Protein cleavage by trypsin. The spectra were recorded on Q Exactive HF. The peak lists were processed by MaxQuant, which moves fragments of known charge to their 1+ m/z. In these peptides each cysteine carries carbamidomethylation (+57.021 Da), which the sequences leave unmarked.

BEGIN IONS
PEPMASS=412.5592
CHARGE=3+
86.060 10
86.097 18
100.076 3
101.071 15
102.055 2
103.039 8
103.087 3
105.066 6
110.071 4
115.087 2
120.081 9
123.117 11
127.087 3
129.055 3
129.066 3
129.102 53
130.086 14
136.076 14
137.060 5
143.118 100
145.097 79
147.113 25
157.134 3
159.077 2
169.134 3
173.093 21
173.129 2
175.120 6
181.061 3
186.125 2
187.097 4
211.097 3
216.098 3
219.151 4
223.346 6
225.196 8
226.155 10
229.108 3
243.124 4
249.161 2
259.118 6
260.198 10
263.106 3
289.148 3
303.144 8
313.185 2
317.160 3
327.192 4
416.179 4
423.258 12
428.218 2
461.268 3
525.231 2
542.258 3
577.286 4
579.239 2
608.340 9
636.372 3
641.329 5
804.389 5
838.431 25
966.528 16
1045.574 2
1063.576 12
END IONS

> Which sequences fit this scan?
1. TAPKSDNVYLK (confidence 99%)

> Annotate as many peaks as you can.
86.10 (imm. L/I) | 129.10 (y1-H2O+) | 130.09 (y1-NH3+) | 136.08 (imm. Y) | 145.10 (a2+) | 147.11 (y1+) | 173.09 (b2+) | 226.16 (int(PK)) | 260.20 (y2+) | 313.19 (int(PKS)) | 416.18 (int(SDNV)) | 423.26 (y3+) | 428.22 (int(PKSD)) | 542.26 (int(PKSDN)) | 636.37 (y5+) | 641.33 (int(PKSDNV)) | 838.43 (y7+) | 966.53 (y8+) | 1045.57 (y9-H2O+) | 1063.58 (y9+)

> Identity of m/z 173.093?
At m/z 173.093 the ion is b2+, which denotes the first 2 residues (TA), charge 1+.